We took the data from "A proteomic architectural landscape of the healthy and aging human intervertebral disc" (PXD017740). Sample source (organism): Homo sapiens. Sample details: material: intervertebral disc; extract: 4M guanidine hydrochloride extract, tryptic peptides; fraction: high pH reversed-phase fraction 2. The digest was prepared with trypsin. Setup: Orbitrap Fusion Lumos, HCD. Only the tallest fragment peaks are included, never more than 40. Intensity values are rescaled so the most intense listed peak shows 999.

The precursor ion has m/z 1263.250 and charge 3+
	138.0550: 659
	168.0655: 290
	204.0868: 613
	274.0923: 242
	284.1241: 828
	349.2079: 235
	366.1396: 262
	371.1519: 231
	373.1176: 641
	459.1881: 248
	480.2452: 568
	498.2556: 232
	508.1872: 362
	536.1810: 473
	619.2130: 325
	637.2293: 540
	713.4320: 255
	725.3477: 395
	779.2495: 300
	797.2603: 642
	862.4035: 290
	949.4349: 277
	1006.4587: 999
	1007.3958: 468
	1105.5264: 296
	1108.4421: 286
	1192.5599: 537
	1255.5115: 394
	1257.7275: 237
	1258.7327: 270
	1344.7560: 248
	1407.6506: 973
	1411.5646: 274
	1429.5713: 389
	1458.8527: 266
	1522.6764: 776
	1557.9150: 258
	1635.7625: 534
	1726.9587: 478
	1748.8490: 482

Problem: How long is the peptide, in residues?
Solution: Peptide length = 35 residues.

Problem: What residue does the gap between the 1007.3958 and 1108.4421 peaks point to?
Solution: The two peaks differ by 101.0463; this matches threonine (T), residue mass 101.0477.

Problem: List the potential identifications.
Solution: C[Carbamidomethyl]PDYTC[Carbamidomethyl]PITFSSPADITILLDGSASVGSHNFDTTK
P(correct): 0.98

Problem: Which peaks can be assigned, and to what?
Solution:
  1006.46 y9
  1407.65 y14
  284.12 internal PAD
  1522.68 y15
  797.26 b6
  373.12 b3
  637.23 b5
  1192.56 y11
  1635.76 y16
  1748.85 y17
  536.18 b4
  1007.40 b8
  725.35 y6
  1255.51 b10
  1429.57 b12
  508.19 a4
  619.21 b5-H2O
  779.25 b6-H2O
  1105.53 y10
  862.40 y7
  1108.44 b9
  949.43 y8
  1411.56 b12-H2O
  349.21 y3
  498.26 internal PADIT

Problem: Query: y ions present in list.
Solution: y3, y6, y7, y8, y9, y10, y11, y14, y15, y16 and y17.